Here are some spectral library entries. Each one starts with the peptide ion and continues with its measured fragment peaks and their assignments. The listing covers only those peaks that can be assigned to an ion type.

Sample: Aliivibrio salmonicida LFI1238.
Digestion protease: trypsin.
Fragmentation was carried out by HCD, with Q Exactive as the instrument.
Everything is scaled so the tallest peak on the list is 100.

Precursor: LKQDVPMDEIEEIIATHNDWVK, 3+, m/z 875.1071
• 201.105 — 17 = int. PM-CO
• 225.159 — 10 = b2-NH3
• 229.100 — 15 = int. PM
• 242.186 — 57 = b2
• 243.134 — 13 = int. EI
• 244.093 — 40 = int. QD
• 245.077 — 25 = int. DE
• 246.181 — 22 = y2
• 259.092 — 15 = int. EE
• 343.161 — 53 = int. QDV
• 344.127 — 62 = int. PMD
• 358.160 — 11 = int. DEI
• 367.136 — 12 = int. HND
• 370.244 — 37 = b3
• 372.176 — 12 = int. EIE
• 432.260 — 29 = y3
• 471.256 — 31 = int. KQDV
• 473.170 — 80 = int. PMDE
• 485.272 — 22 = b4
• 485.740 — 10 = y8 2+
• 542.283 — 12 = y9 2+
• 547.288 — 11 = y4
• 556.345 — 17 = a5
• 584.340 — 69 = b5
• 586.254 — 33 = int. PMDEI
• 661.330 — 30 = y5
• 715.295 — 27 = int. PMDEIE
• 798.388 — 43 = y6
• 899.436 — 52 = y7
• 952.463 — 11 = y8-H2O
• 970.473 — 100 = y8
• 1011.986 — 11 = y17-NH3 2+
• 1020.490 — 56 = y17 2+
• 1056.502 — 22 = b9
• 1083.558 — 81 = y9
• 1196.642 — 30 = y10
• 1325.686 — 27 = y11
• 1427.673 — 19 = b12
• 1454.727 — 33 = y12
• 1567.823 — 10 = y13
Est. probability: 99%